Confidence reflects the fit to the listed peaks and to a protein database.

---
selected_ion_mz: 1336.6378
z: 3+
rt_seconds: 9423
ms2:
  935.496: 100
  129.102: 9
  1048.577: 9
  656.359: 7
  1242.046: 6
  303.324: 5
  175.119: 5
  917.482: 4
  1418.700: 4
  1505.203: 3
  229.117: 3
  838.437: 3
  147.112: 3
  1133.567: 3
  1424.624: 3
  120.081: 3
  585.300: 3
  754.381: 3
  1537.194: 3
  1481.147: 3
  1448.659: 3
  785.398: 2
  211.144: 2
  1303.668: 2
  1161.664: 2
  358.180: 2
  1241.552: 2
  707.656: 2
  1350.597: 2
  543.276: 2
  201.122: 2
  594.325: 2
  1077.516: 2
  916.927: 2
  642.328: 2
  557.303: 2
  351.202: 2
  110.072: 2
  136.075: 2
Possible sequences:
1) VEEGKIEYELLDGTM(ox)HEETFDFAM(ox)LIPPFSGVGFK (probable, 90%)
Mods: oxidation on M15 and oxidation on M24
Share of listed intensity explained: 83%
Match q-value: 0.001
Measured neutral mass: 4006.892 Da
Peaks accounted for:
y1 147.112
y3 351.202
y6 594.325
y8 838.437
y9 935.496
y10 1048.577
y11 1161.664
b2 229.117
b5 543.276
b6 656.359
b7 785.398
b9 1077.516
b11 1303.668
b12 1418.700
b21++ 1241.552
b23++ 1350.597
b26++ 1537.194
y1-H2O 129.102
y9-H2O 917.482
a2 201.122
int(IP) 211.144
int(PPFSGV) 585.300
H immonium 110.072
F immonium 120.081
Y immonium 136.075
b21++ 13C 1242.046

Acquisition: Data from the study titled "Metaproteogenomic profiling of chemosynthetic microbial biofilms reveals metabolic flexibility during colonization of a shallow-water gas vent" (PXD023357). Conditions of this sample: organism: microbial mat metagenome (Epsilon- and Gammaproteobacteria); material: filamentous microbial biofilm; setting: shallow-water marine gas vent, about 3 m depth; extract: total protein, Laemmli buffer and urea, in-gel trypsin digest; method: label-free nanoLC-MS/MS, C18, Q Exactive HF, data-dependent acquisition. The sample was digested using trypsin.